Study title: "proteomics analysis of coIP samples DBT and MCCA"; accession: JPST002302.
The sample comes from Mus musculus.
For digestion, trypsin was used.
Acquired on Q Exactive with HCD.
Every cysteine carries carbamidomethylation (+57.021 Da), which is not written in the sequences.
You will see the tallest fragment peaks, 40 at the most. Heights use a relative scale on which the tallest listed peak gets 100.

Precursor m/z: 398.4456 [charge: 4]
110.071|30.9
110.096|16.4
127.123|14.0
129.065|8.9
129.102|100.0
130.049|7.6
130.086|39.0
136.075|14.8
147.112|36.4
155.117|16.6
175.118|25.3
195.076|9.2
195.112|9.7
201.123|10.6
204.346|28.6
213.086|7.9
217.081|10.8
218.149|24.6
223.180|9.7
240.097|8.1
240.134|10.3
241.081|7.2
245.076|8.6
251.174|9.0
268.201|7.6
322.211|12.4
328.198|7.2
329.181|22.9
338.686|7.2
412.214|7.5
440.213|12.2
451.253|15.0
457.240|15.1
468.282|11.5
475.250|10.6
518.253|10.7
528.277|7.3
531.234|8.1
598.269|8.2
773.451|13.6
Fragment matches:
- y1 +K, 147.112
- y2 +A, 218.149
- y4 +EQ, 475.250
- b1 +(+26)-K, 155.117
- b2 +L, 268.201
- b4 +AE, 468.282
- y1-H2O, 129.102
- y1-NH3, 130.086
- y2-NH3, 201.123
- y3-H2O, 328.198
- y3-NH3, 329.181
- y4-H2O, 457.240
- b2-NH3, 251.174
- b3-NH3, 322.211
- b4-NH3, 451.253
- b7-NH3++, 412.214
- a1, 127.123
Plausible peptides:
#1 (+26)-KLAEKDEEM(ox)EQAK, probability 0.90
Error: -4.6 ppm
Share of listed intensity explained: 56%
Observed mass: 1589.753 Da